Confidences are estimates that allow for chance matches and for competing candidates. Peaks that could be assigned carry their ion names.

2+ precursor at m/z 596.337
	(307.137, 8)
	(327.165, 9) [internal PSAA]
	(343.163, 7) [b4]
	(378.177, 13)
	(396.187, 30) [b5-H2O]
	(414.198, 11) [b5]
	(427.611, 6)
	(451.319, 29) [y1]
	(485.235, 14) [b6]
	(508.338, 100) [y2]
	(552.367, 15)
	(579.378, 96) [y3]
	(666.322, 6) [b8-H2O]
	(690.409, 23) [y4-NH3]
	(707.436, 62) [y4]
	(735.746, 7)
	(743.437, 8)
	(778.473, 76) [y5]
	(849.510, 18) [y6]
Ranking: {"TGPSAAQAGK[TMTpro]": 0.99}
Modifications: a TMTpro tag on K10
Monoisotopic mass: 1190.6580 Da
Explained intensity: 89%
Bonds covered: 6 of 9
Protein match: Treacle protein (TCOF1, Q13428)
Position in protein: 919-928

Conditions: Species: Homo sapiens. Experimental condition: run type: fraction series; extract: whole proteome (no phospho-enrichment); tmt channels: vehicle (DMSO) or ALK inhibitor (AL1), monoculture or coculture with fibroblasts, 4 replicates each; fraction: 04. The proteins had been digested by trypsin. These spectra were measured on Q Exactive.